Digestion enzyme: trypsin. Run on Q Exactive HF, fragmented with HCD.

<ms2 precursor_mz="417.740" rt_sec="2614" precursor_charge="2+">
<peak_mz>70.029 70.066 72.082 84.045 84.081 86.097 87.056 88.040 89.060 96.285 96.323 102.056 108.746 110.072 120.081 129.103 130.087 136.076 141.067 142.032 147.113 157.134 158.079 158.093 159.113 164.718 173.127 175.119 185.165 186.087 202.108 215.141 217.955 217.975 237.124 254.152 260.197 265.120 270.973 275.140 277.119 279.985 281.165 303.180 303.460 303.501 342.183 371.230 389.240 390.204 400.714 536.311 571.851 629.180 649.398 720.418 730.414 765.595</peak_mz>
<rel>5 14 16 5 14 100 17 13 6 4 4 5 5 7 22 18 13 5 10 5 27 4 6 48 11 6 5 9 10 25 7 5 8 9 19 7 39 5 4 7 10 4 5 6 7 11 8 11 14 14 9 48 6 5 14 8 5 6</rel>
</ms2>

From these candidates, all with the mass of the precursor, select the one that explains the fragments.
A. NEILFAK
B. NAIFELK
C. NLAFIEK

B
Totals of matched b and y ions: 2 for A, 7 for B and 4 for C.

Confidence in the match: 0.99
Fragment matches:
147.113: y1 +K
260.197: y2 +L
389.240: y3 +E
536.311: y4 +F
649.398: y5 +I
720.418: y6 +A
186.087: b2 +NA
129.103: y1-H2O
130.087: y1-NH3
371.230: y3-H2O
281.165: b3-H2O
87.056: a1
158.093: a2
277.119: internal FE
390.204: internal IFE
84.045: E-H2O immonium
84.081: K-NH3 immonium
86.097: L/I immonium
102.056: E immonium
120.081: F immonium